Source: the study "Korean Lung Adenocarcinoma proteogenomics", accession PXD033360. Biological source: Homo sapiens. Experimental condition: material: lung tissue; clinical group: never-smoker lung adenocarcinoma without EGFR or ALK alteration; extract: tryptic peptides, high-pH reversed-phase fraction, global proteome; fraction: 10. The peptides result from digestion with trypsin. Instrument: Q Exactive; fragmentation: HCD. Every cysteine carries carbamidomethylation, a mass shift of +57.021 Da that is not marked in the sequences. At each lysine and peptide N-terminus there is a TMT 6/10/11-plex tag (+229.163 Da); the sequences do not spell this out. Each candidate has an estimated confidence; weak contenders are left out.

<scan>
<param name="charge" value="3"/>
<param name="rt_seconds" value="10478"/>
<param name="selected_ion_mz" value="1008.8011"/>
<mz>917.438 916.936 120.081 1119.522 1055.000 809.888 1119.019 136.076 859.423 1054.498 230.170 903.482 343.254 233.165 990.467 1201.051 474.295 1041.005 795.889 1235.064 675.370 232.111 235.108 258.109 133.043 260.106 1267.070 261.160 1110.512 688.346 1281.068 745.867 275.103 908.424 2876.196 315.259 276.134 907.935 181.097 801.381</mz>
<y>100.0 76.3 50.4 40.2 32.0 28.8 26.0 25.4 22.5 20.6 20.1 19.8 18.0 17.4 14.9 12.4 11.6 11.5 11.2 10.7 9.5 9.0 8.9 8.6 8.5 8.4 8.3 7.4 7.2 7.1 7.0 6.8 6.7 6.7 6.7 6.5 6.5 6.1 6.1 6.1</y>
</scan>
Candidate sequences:
  LMSNLDSNRDNEVDFQEYCVFLS 0.99
PTMs: only the fixed ones; Theoretical neutral mass: 3023.3844 Da; Error: -1.0 ppm; Explained intensity: 87%; Bonds covered: 11 of 22; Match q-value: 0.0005; Source protein: Protein S100-A4 (S100A4, P26447); Taxon: Homo sapiens; Specificity: one end was not made by the enzyme; Order taken from the database: S3-N4, L5-D6, S7-D10, N11-E12, Y18-S23
Marked peaks:
- imm. F, 120.081
- imm. C(cam), 133.043
- imm. Y, 136.076
- tag ion, 230.170
- CV-CO internal, 232.111
- FL-CO internal, 233.165
- QE internal, 258.109
- CV internal, 260.106
- FL internal, 261.160
- FQ internal, 276.134
- a1+, 315.259
- b1+, 343.254
- b2+, 474.295
- b4+, 675.370
- b10++, 688.346
- b12-NH3++, 801.381
- b12++, 809.888
- b13++, 859.423
- b6+, 903.482
- b14-H2O++, 907.935
- b14-NH3++, 908.424
- b14++, 916.936
- b14++ isotope, 917.438
- b15++, 990.467
- b16++, 1054.498
- b16++ isotope, 1055.000
- b17-NH3++, 1110.512
- b17++, 1119.019
- b17++ isotope, 1119.522